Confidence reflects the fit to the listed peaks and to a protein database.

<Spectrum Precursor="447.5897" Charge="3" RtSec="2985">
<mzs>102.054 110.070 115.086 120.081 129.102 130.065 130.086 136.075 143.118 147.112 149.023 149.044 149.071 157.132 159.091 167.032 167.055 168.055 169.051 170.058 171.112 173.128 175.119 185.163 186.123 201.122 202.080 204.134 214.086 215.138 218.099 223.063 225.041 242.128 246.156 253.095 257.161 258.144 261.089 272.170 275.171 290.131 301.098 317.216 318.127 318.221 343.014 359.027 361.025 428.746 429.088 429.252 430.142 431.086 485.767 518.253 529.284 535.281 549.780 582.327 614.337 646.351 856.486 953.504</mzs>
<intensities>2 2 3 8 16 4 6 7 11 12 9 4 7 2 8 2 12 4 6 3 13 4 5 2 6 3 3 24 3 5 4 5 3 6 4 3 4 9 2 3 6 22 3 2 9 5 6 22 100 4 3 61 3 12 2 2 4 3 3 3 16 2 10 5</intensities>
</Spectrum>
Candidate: IGLSNPLKQDQK
Estimated confidence: 99%
Precursor mass error: +1.0 ppm
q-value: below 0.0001
Observed mass: 1339.747 Da
Order not fixed by the main ion series: Q9-D10
Peak labels: 129.102 -> y1-H2O+, 130.086 -> y1-NH3+, 143.118 -> a2+, 147.112 -> y1+, 171.112 -> b2+, 257.161 -> y2-H2O+, 258.144 -> y2-NH3+, 275.171 -> y2+, 428.746 -> y7++, 485.767 -> y8++, 518.253 -> y4+, 529.284 -> y9++, 582.327 -> b6+, 614.337 -> y11++, 646.351 -> y5+, 856.486 -> y7+, 953.504 -> y8-NH3+

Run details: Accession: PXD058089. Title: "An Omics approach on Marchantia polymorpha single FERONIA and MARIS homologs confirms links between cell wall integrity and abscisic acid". The analysed material came from Marchantia polymorpha. Sample conditions: run type: fraction series; material: thallus with rhizoids; pooled conditions: Tak-1, Tak-2, Mpfer-1, Mpmri-1; extract: strong cation exchange fractionation; fraction: SCX fraction 8. Proteins were subjected to digestion with trypsin. Recorded with HCD fragmentation (instrument: Q Exactive Plus).